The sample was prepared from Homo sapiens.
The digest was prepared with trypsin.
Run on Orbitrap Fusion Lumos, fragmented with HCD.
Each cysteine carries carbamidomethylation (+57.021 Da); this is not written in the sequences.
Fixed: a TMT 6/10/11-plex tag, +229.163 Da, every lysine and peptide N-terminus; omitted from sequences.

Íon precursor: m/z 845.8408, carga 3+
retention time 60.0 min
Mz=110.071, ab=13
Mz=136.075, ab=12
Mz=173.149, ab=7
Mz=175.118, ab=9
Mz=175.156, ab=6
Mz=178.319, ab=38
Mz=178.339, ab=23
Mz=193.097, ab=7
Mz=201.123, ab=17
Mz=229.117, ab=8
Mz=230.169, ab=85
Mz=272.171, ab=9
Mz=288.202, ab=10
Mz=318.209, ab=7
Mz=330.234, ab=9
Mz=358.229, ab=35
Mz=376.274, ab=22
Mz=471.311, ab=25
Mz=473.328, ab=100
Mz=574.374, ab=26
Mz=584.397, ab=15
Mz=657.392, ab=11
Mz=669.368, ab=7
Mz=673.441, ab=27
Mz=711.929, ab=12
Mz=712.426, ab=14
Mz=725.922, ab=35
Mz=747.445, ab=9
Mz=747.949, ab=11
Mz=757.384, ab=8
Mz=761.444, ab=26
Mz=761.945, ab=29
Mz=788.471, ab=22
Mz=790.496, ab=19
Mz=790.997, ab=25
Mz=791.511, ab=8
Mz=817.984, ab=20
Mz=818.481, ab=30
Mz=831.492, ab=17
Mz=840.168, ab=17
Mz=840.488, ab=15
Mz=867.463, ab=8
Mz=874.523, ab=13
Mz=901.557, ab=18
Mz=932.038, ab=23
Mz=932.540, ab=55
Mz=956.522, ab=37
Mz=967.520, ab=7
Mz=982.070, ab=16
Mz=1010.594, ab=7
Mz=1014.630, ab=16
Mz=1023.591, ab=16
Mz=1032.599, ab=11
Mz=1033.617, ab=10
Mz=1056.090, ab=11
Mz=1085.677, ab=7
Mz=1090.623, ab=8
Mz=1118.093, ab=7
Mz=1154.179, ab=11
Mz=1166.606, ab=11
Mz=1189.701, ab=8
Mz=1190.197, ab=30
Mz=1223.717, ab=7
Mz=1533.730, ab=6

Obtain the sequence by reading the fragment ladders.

The precursor is at m/z 845.8408, its charge is 3+, and its neutral mass is 2534.501 Da.

y series, C-terminal end first, starting from the mass of water plus a proton (19.018):
y1 376.274: +357.256 = K(+229.16)
y2 473.328: +97.054 = P
y3 574.374: +101.046 = T
y4 673.441: +99.067 = V
y5 788.471: +115.030 = D
y6 901.557: +113.086 = L/I
y7 1014.630: +113.073 = L/I
y8 1085.677: +71.047 = A
Interval from the last y ion to the full peptide (MH+): 1449.83 = an unresolved gap

b fragments, read from the N-terminus, starting with one proton (1.007):
b1 358.229: +357.222 = Q with the terminal +229.16
b2 471.311: +113.082 = L/I
b3 584.397: +113.086 = L/I
b(n) 956.522: +372.125 = an unresolved gap

Joining the ladders at b 956.522 and y 1085.677: 494.32 = possibly H + K(+229.16)

Sequence with mass gaps: QLL[gap 372.125][gap 494.32]ALLDVTPK. Each L may be isoleucine.

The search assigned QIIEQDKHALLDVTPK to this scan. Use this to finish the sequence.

372.125 = EQD (calculated 372.128)
494.32 = K(tmt)H (calculated 494.317)
The whole peptide comes to 2534.504 Da, against 2534.501 measured.

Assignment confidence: confident, 99%
Ion assignments: [(473.328, "y2+"), (230.169, "cleaved tag"), (956.522, "b6+"), (725.922, "b8++"), (358.229, "b1+"), (818.481, "b10++ M+1"), (761.945, "b9++ M+1"), (673.441, "y4+"), (761.444, "b9++"), (574.374, "y3+"), (471.311, "b2+"), (790.997, "y10++ M+1"), (932.038, "b12++"), (788.471, "y5+"), (376.274, "y1+"), (817.984, "b10++"), (790.496, "y10++"), (901.557, "y6+"), (840.168, "precursor-NH3+++"), (201.123, "int. VT"), (1023.591, "b14-NH3++"), (1014.630, "y7+"), (584.397, "b3+"), (874.523, "b11++"), (110.071, "immonium H"), (657.392, "b7++"), (330.234, "a1+"), (229.117, "int. LD"), (1085.677, "y8+")]